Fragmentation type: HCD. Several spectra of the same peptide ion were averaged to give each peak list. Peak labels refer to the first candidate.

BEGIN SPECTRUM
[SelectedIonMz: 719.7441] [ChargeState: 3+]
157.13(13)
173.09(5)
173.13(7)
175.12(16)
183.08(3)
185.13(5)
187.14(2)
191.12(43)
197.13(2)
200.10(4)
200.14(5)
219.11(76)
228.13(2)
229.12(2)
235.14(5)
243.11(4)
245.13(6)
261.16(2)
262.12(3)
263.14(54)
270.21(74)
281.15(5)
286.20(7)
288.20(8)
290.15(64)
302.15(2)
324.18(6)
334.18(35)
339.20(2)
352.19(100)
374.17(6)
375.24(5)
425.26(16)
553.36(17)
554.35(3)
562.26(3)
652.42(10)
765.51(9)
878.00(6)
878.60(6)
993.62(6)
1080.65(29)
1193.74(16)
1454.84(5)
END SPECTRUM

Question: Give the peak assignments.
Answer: y1+ +R (175.12); y2+ +L (288.20); y3+ +H (425.26); y4+ +K (553.36); y5+ +V (652.42); y6+ +L (765.51); y7+ +L (878.60); y8+ +D (993.62); y9+ +S (1080.65); y10+ +I (1193.74); y12+ +NF (1454.84); y15++ +TAQ (878.00); b2+ +FA (219.11); b3+ +A (290.15); a2+ (191.12); int(AL-CO) (157.13); int(TA) (173.09); int(AL) (185.13); int(AQ) (200.10); int(DL) (229.12); int(QN) (243.11); int(FI) (261.16); int(NF) (262.12); y4+ isotope (554.35)

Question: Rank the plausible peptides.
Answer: FAALTAQNFISDLLVKHLR
Assignment confidence: near certain, 99%

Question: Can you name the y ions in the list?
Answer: y1, y2, y3, y4, y5, y6, y7, y8, y9, y10, y12 and y15.

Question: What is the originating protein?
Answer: Bifunctional riboflavin kinase/FMN adenylyltransferase (ribF, P0AG40), residues 99 to 117.

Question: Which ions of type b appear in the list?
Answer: b2 and b3.

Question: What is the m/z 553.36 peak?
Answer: That's y4+ at m/z 553.36, in other words the last 4 residues (KHLR), charge 1+.